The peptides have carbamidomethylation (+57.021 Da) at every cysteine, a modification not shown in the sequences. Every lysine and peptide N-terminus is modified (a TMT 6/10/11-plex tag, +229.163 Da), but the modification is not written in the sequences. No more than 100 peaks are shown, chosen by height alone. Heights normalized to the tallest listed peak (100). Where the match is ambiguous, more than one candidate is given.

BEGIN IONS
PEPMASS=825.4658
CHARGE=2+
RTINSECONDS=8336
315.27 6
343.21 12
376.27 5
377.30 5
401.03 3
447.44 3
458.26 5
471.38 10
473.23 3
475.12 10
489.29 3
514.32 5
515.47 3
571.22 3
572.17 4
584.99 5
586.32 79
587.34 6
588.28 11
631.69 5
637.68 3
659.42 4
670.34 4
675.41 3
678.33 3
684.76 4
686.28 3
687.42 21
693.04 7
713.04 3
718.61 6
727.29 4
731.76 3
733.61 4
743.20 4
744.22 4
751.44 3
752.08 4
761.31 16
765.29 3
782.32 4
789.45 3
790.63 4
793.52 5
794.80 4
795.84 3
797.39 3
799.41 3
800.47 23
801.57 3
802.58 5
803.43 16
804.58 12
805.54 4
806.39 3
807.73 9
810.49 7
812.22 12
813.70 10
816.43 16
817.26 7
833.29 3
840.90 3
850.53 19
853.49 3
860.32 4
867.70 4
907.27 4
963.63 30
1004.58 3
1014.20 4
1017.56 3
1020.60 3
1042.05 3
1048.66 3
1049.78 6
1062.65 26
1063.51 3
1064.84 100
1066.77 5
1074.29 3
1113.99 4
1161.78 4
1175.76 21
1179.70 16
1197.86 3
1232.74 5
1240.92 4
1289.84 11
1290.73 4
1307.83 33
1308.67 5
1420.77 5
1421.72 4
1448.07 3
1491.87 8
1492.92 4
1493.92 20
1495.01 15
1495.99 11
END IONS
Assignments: 1064.84 y9, 586.32 b3, 1307.83 y11, 963.63 y8 or b6, 1062.65 b7, 800.47 b5, 1175.76 b8, 687.42 b4 or y6, 850.53 y7, 1179.70 y10, 816.43 p-H2O^2+, 343.21 y2-H2O or b1, 588.28 y5, 1289.84 b10, 475.12 y4, 471.38 b2, 315.27 a1, 587.34 b3 isotope, 458.26 y4-NH3, 1232.74 b9, 1308.67 y11 isotope, 659.42 a4, 1063.51 b7 isotope, 801.57 b5 isotope
Peptide candidates:
1. LQDTIYVLGGWR: near certain
Modified residues: only the fixed ones; Calculated mass: 1648.9140 Da; Precursor mass error: +1.9 ppm; Intensity explained: 55%; Backbone bonds with an ion: 8 of 11; Precursor neutral mass: 1648.917 Da

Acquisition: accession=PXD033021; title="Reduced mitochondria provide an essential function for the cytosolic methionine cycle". organism=Paratrimastix pyriformis. The sample: material: cells; tmt channels: differential centrifugation subcellular fractions (LOPIT). Enzyme used for proteolysis: trypsin. Acquisition: CID on Orbitrap Fusion. MS2 resolution: low (0.5 m/z tolerance).